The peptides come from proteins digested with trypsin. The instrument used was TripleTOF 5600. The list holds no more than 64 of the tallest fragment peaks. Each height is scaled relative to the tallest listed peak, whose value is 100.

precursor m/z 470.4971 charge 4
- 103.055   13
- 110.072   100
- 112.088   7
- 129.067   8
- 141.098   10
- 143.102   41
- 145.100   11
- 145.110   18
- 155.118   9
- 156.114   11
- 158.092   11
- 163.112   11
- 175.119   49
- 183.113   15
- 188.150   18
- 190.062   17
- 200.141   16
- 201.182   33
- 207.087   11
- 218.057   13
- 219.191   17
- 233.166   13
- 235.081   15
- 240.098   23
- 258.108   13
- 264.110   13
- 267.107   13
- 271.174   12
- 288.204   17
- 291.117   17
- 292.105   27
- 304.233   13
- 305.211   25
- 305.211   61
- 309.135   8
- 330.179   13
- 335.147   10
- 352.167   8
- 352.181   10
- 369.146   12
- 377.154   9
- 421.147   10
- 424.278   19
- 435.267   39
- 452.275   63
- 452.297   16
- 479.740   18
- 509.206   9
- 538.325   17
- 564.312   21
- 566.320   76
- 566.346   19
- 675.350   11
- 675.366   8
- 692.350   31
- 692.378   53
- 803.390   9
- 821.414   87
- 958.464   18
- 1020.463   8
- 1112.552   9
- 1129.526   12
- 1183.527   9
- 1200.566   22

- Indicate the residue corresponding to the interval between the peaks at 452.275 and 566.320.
  The gap comes to 114.045. The residue that fits is asparagine (N), residue mass 114.043.

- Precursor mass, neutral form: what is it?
  The value is 1877.959 Da, the product of (m/z − 1.00728) and 4.

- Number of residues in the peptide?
  It has 13 residues.

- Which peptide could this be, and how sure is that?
  [iTRAQ8plex]-FNLAGNHEQEFLR (prob. 99%)

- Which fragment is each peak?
  110.072 = Imm-H; 129.067 = internal-AG; 158.092 = y1-NH3; 175.119 = y1; 240.098 = internal-EQ-H2O; 258.108 = internal-EQ; 267.107 = internal-HE; 271.174 = y2-NH3; 288.204 = y2; 305.211 = cleaved tag; 424.278 = a1; 435.267 = y3; 452.275 = b1; 479.740 = y7²⁺; 509.206 = internal-NHEQ; 538.325 = a2; 564.312 = y4; 566.320 = b2; 675.350 = y5-NH3; 692.378 = y5; 803.390 = y6-H2O; 821.414 = y6; 958.464 = y7; 1129.526 = y9; 1183.527 = y10-NH3; 1200.566 = y10